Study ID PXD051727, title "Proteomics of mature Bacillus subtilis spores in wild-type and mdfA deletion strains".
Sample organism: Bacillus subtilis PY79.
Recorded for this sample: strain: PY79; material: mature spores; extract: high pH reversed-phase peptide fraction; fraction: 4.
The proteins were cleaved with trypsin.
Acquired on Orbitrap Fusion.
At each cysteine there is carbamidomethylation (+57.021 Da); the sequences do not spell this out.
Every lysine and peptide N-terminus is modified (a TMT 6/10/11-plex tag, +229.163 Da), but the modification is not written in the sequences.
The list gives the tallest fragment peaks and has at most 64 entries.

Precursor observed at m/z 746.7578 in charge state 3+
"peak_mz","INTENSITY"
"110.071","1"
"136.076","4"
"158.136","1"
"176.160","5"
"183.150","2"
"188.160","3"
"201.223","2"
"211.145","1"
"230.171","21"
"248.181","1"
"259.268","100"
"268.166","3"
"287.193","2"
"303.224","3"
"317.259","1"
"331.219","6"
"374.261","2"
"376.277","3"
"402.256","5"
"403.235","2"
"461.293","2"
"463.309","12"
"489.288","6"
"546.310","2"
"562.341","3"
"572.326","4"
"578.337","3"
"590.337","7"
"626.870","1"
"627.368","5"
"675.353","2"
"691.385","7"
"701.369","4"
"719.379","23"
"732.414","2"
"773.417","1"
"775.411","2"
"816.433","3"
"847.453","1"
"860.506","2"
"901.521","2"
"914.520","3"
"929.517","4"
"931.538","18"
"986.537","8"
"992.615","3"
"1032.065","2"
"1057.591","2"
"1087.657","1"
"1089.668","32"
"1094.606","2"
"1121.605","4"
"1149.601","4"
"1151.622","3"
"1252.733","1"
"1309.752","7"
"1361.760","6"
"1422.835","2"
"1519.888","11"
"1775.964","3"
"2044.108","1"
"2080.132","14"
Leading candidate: TASTEPLGYPGKDSK
Assignment confidence: confident
PTMs: only the fixed ones
Theoretical neutral mass: 2237.2512 Da
Share of listed intensity explained: 54%
Source protein: Probable anti-sigma-M factor YhdL (yhdL, O07581)
Location: 255-269
Organism: Bacillus subtilis
Neutral mass: 2237.252 Da
Matched peaks: 136.076 (immonium Y); 183.150 (PL-CO internal); 211.145 (PL internal); 230.171 (cleaved tag); 268.166 (PLG internal); 303.224 (a(1)+); 331.219 (b(1)+); 374.261 (a(2)+); 376.277 (y(1)+); 402.256 (b(2)+); 461.293 (a(3)+); 463.309 (y(2)+); 489.288 (b(3)+); 562.341 (a(4)+); 572.326 (b(4)-H2O+); 578.337 (y(3)+); 590.337 (b(4)+); 626.870 (y(7)++); 627.368 (PGKD internal); 691.385 (a(5)+); 701.369 (b(5)-H2O+); 719.379 (b(5)+); 816.433 (b(6)+); 901.521 (a(7)+); 929.517 (b(7)+); 986.537 (b(8)+); 992.615 (y(5)+); 1089.668 (y(6)+); 1121.605 (a(9)+); 1149.601 (b(9)+); 1252.733 (y(7)+); 1309.752 (y(8)+); 1422.835 (y(9)+); 1519.888 (y(10)+); 1775.964 (b(13)+)